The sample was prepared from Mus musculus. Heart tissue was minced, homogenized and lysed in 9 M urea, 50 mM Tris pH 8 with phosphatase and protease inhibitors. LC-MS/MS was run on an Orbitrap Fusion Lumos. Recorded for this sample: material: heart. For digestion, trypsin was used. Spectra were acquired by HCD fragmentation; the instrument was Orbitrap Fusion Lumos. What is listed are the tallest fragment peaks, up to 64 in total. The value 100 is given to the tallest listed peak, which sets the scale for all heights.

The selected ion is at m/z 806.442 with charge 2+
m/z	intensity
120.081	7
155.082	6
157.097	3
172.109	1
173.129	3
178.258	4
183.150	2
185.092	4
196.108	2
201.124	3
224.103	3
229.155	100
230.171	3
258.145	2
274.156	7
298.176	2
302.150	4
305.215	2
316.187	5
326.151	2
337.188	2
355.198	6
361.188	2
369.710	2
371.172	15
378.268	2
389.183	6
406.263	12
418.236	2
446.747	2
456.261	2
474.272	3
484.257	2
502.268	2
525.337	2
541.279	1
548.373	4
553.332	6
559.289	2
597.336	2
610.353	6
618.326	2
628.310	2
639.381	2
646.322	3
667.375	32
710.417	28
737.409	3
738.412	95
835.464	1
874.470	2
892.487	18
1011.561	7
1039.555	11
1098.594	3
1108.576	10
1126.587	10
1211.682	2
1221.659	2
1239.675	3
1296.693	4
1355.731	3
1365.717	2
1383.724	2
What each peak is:
y2	229.155
y3	316.187
y9	874.470
b1	406.263
b2	553.332
b3	610.353
b4	667.375
b5	738.412
b6	835.464
b7	892.487
b8	1039.555
b9	1126.587
b10	1239.675
b11	1296.693
b12	1383.724
y3-H2O	298.176
y4-H2O	355.198
b9-H2O	1108.576
b10-H2O	1221.659
b12-H2O	1365.717
a1	378.268
a2	525.337
a4	639.381
a5	710.417
a8	1011.561
a9	1098.594
a10	1211.682
a12	1355.731
int. PG	155.082
int. SP-CO	157.097
int. SL-CO	173.129
int. SP	185.092
int. SL	201.124
int. SLG	258.145
int. PGF	302.150
int. PGFS	389.183
int. PGFSL	502.268
int. PGFSLG	559.289
imm(F)	120.081
cleaved tag	305.215
Peptide candidates:
#1 (+304.21)-TFGGAPGFSLGSPL - 99%
Mods: a TMTpro tag on the N-terminus
Elemental formula: C69[13C]7H115N15[15N]2O21
Calculated monoisotopic mass: 1610.8629 Da
Intensity explained: 85%
Backbone bonds with an ion: 12 of 13
Protein match: Desmin (Des, P31001)
Protein positions: 17-30
Protein's organism: Mus musculus
Precursor neutral mass: 1610.869 Da
Peptide ends: one end was not made by the enzyme